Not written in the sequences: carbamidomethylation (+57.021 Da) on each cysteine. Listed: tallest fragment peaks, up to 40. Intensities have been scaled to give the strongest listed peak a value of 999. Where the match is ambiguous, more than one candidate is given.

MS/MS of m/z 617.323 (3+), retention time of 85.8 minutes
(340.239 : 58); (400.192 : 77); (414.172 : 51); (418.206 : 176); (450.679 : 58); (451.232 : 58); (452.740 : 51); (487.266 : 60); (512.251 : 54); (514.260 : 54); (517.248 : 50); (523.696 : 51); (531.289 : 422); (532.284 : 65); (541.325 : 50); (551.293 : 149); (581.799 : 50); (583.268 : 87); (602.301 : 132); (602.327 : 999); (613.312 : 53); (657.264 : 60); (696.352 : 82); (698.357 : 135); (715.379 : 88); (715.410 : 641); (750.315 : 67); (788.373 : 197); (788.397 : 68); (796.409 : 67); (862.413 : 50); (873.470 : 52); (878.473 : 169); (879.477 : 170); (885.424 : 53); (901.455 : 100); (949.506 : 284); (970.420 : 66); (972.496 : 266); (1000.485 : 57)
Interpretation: DKLNMWIAYLALENR (0.99)
Modified residues: none; Molecular formula: C84H132N22O23S; Theoretical neutral mass: 1848.9556 Da; Matched intensity: 70%; Cleavages seen: 8 of 14
Explained peaks: {"y5+": 602.327, "y6+": 715.410, "y4+": 531.289, "y8+": 949.506, "b8+": 972.496, "b6+": 788.373, "y3+": 418.206, "y7+ isotope": 879.477, "y7+": 878.473, "b5+": 602.301, "b7+": 901.455, "y3-H2O+": 400.192, "KLNM internal": 487.266, "b7++": 451.232, "y4-NH3+": 514.260, "a7+": 873.470}

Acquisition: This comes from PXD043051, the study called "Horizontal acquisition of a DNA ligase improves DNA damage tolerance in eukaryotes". The sample derives from Adineta vaga. The digestion used trypsin. The experiment used timsTOF Pro as its mass spectrometer.